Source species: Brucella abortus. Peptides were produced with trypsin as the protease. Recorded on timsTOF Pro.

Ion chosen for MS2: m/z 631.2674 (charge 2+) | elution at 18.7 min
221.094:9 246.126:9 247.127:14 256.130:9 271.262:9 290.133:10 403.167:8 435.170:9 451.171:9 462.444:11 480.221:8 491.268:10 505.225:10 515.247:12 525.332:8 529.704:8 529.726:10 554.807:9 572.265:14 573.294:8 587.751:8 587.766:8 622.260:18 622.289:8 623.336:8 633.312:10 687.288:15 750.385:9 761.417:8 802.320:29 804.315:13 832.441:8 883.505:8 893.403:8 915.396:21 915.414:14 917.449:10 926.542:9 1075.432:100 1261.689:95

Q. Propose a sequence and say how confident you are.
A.
- SVC(cam)LDDEMHR | firm, 99%

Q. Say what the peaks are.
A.
* 572.265 = y(4)
* 687.288 = y(5)
* 802.320 = y(6)
* 915.396 = y(7)
* 1075.432 = y(8)
* 587.751 = y(9)²⁺
* 529.704 = y(8)-NH3²⁺
* 622.260 = precursor-H2O²⁺

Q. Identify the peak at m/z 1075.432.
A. The peak at m/z 1075.432 is the ion y(8), which here means the last 8 residues (CLDDEMHR), charge 1+.

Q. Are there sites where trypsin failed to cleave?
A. None present.